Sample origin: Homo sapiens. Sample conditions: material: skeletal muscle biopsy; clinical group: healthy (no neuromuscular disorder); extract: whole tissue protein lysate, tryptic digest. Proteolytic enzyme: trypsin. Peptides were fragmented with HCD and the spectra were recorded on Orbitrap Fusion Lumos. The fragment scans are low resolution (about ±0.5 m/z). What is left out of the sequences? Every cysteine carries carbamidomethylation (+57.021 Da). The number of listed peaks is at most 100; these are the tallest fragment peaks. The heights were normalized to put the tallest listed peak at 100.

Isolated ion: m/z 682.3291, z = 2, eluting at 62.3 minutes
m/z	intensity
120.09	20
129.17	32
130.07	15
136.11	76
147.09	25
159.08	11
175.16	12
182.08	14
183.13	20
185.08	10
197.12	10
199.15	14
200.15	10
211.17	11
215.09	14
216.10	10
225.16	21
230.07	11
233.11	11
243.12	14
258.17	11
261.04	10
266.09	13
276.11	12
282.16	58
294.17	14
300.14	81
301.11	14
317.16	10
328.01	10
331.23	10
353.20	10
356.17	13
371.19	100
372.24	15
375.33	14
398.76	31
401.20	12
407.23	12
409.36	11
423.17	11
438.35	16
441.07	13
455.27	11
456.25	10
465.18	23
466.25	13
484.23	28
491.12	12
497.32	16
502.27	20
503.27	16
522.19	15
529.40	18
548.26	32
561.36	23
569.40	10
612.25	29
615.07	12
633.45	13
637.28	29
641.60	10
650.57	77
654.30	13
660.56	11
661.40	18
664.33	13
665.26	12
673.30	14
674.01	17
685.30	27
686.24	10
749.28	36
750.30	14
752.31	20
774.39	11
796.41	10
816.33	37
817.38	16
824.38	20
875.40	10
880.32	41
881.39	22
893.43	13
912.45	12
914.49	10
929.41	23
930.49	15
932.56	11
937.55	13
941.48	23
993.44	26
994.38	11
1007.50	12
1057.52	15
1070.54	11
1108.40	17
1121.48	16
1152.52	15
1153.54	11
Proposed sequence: [Formyl]-LTGAIMHFGNM[Oxidation]K
Reliability: probable
Precursor mass error: +0.9 ppm
Share of listed intensity explained: 39%
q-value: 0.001
Order taken from the database: L1-T2, G9-N10
Peak annotations: b4 at 371.19; b3 at 300.14; b3-18 at 282.16; y7 at 880.32; y6 at 749.28; y1-18 at 129.17; y5 at 612.25; b5 at 484.23; y8 at 993.44; y1 at 147.09; y10^2 at 561.36; y4 at 465.18; b2-18 at 225.16; Imm-F at 120.09; b7 at 752.31; y8^2 at 497.32; y10 at 1121.48; b4+i at 372.24; y6+i at 750.30; p-18^2 at 673.30; a2 at 215.09; y2 at 294.17; b2 at 243.12; y6^2 at 375.33; y2-18 at 276.11; y8+i at 994.38; b10 at 1070.54; b4-18 at 353.20